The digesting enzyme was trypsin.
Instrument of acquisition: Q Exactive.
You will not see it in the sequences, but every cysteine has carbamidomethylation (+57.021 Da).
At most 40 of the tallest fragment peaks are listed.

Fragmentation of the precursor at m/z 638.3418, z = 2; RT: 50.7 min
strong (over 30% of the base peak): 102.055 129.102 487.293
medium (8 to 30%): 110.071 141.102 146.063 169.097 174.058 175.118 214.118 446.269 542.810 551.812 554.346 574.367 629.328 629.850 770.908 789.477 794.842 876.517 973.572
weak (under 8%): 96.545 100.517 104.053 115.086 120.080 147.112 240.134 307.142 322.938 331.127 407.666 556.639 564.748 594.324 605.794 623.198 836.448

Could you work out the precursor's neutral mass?
The value is 1274.669 Da, the product of (m/z − 1.00728) and 2.

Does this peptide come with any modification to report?
Yes. Modification entry: acetylation on the N-terminus.

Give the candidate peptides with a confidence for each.
[Acetyl]-MEPSSKKLTGR [98%]

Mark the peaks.
| m/z | ion |
|---|---|
| 487.293 | y9^2+ |
| 102.055 | imm E |
| 542.810 | y10-H2O^2+ |
| 973.572 | y9 |
| 174.058 | b1 |
| 629.328 | precursor-H2O^2+ |
| 146.063 | a1 |
| 175.118 | y1 |
| 551.812 | y10^2+ |
| 876.517 | y8 |
| 446.269 | y4 |
| 574.367 | y5 |
| 104.053 | imm M |

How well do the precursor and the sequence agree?
Computed m/z 638.3399, giving +3.0 ppm error.

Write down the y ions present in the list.
y1, y4, y5, y8, y9 and y10.